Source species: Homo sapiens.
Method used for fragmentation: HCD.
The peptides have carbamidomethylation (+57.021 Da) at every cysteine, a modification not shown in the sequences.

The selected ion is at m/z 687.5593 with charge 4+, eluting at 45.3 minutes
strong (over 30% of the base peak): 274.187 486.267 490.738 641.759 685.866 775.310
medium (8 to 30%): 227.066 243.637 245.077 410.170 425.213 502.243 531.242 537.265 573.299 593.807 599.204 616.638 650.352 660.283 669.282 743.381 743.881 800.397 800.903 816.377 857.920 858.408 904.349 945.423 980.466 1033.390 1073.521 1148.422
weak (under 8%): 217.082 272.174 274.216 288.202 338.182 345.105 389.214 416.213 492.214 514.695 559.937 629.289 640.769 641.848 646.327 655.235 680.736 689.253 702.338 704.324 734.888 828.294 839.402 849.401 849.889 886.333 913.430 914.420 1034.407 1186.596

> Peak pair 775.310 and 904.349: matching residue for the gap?
Subtraction gives 129.039, which matches the residue mass of glutamate (E) (129.043).

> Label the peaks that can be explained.
274.187 y2, 389.214 y3, 486.267 y4, 243.637 y4(2+), 573.299 y5, 702.338 y6, 816.377 y7, 945.423 y8, 1073.521 y9, 537.265 y9(2+), 1186.596 y10, 593.807 y10(2+), 650.352 y11(2+), 685.866 y12(2+), 743.381 y13(2+), 800.397 y14(2+), 857.920 y15(2+), 416.213 b4, 531.242 b5, 660.283 b6, 775.310 b7, 904.349 b8, 1033.390 b9, 1148.422 b10, 689.253 b12(2+), 849.401 y15-NH3(2+), 913.430 y16-H2O(2+), 886.333 b8-H2O, 680.736 b12-NH3(2+), 217.082 internal-ES, 227.066 internal-ED-H2O, 245.077 internal-ED, 345.105 internal-DND, 743.881 y13(2+) 13C, 800.903 y14(2+) 13C

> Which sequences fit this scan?
KTGEDEDEEDNDALLKENESPDVR
Assignment confidence: 0.99
Also possible: none in contention

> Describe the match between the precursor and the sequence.
The calculated m/z is 687.5586, so the error is +1.0 ppm.

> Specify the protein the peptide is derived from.
THO complex subunit 1 (THOC1, Q96FV9), residues 541 to 564.